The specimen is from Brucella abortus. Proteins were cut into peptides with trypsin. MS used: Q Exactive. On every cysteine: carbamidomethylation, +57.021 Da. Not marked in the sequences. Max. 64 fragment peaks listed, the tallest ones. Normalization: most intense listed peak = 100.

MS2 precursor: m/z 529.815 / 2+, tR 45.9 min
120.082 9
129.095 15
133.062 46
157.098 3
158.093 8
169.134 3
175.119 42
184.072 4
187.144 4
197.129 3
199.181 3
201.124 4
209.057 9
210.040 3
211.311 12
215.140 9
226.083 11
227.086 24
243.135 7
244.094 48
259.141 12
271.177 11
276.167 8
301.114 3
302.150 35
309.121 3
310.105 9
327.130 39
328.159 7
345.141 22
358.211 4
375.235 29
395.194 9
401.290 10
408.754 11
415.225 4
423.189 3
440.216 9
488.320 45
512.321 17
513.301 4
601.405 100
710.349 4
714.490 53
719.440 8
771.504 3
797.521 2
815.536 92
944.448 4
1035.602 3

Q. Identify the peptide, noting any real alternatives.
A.
#1 DQTILIVTR 99%

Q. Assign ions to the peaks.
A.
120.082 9 unknown
129.095 15 unknown
133.062 46 unknown
157.098 3 unknown
158.093 8 y1-NH3
169.134 3 unknown
175.119 42 y1
184.072 4 unknown
187.144 4 int(TI-CO)
197.129 3 int(TI-H2O)
199.181 3 unknown
201.124 4 int(VT)
209.057 9 unknown
210.040 3 unknown
211.311 12 unknown
215.140 9 int(TI)
226.083 11 b2-H2O
227.086 24 unknown
243.135 7 unknown
244.094 48 b2
259.141 12 y2-NH3
271.177 11 unknown
276.167 8 y2
301.114 3 unknown
302.150 35 unknown
309.121 3 unknown
310.105 9 unknown
327.130 39 b3-H2O
328.159 7 unknown
345.141 22 b3
358.211 4 y3-NH3
375.235 29 y3
395.194 9 unknown
401.290 10 unknown
408.754 11 unknown
415.225 4 unknown
423.189 3 unknown
440.216 9 b4-H2O
488.320 45 y4
512.321 17 unknown
513.301 4 unknown
601.405 100 y5
710.349 4 unknown
714.490 53 y6
719.440 8 unknown
771.504 3 unknown
797.521 2 y7-H2O
815.536 92 y7
944.448 4 unknown
1035.602 3 unknown